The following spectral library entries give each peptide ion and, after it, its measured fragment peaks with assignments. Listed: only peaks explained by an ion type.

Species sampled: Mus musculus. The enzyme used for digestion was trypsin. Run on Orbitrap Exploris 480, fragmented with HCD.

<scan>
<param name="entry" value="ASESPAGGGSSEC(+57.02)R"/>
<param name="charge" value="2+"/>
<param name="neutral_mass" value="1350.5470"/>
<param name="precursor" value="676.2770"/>
<masses>131.08 141.07 141.10 157.10 159.08 169.10 175.12 185.09 189.09 199.07 217.08 226.12 238.12 256.13 270.11 286.10 288.12 304.11 318.12 335.15 347.15 357.14 375.15 454.19 464.19 472.20 480.20 489.21 523.72 532.72 543.24 551.23 638.25 695.28 752.30 791.30 792.30 809.32 880.36 959.40 960.39 977.41 1046.43 1064.44 1175.47 1193.49</masses>
<heights>8 9 11 5 16 13 8 6 3 11 11 4 2 5 20 4 6 9 2 12 2 7 7 2 2 2 2 60 4 11 2 5 6 11 21 2 2 69 45 4 4 100 2 19 2 4</heights>
<annotation>"a2" "b2-18" "int. PA-28" "int. SP-28" "b2" "int. PA" "y1" "int. SP" "int. SE-28" "int. SE-18" "int. SE" "int. PAG" "int. SPA-18" "int. SPA" "b3-18" "int. SES-18" "b3" "int. SES" "y2-17" "y2" "a4" "b4-18" "b4" "b5-18" "y3" "b5" "y10-18(2+)" "y10(2+)" "y11-18(2+)" "y11(2+)" "b6" "y4" "y5" "y6" "y7" "y8-18" "y8-17" "y8" "y9" "y10-18" "y10-17" "y10" "y11-18" "y11" "y12-18" "y12"</annotation>
</scan>
Confidence in the match: 99%

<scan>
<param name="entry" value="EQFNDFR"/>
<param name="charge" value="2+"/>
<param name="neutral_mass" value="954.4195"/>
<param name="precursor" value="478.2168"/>
<masses>112.09 120.08 158.09 175.12 230.08 240.10 258.11 262.12 305.16 322.19 377.14 404.69 420.19 437.21 534.23 551.26 681.30 698.32 809.35</masses>
<heights>4 68 6 29 2 30 6 3 6 100 5 3 3 17 14 31 9 58 8</heights>
<annotation>"imm. R-17" "imm. F" "y1-17" "y1" "int. ND" "b2-18" "b2" "int. FN" "y2-17" "y2" "int. FND" "y6-18(2+)" "y3-17" "y3" "y4-17" "y4" "y5-17" "y5" "y6-17"</annotation>
</scan>
Confidence in the match: 99%

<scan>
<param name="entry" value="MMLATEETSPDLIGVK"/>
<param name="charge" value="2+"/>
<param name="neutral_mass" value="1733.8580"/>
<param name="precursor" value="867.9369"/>
<masses>129.10 130.09 147.11 235.09 263.09 303.20 316.17 376.17 416.28 529.37 741.45 828.49 929.53 1058.57 1187.61 1288.67 1359.72</masses>
<heights>33 21 32 59 100 24 17 46 18 18 42 30 37 37 30 42 26</heights>
<annotation>"y1-18" "y1-17" "y1" "a2" "b2" "y3" "int. MLA" "b3" "y4" "y5" "y7" "y8" "y9" "y10" "y11" "y12" "y13"</annotation>
</scan>
Confidence in the match: 99%

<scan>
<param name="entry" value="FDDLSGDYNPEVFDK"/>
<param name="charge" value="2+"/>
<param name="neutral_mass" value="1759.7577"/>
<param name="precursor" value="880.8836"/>
<masses>120.08 129.10 130.09 136.08 147.11 173.13 201.12 227.10 229.12 235.11 240.13 258.15 262.14 263.10 316.15 326.17 378.13 409.21 508.28 588.27 734.37 848.41 1011.48 1126.50 1183.53 1270.56</masses>
<heights>78 21 9 12 22 11 28 12 7 18 9 9 14 30 7 13 100 32 19 11 53 12 14 6 26 32</heights>
<annotation>"imm. F" "y1-18" "y1-17" "imm. Y" "y1" "int. LS-28" "int. LS" "int. PE" "int. DL" "a2" "int. LSG-18" "int. LSG" "y2" "b2" "int. DLS" "int. PEV" "b3" "y3" "y4" "int. PEVFD" "y6" "y7" "y8" "y9" "y10" "y11"</annotation>
</scan>
Confidence in the match: 99%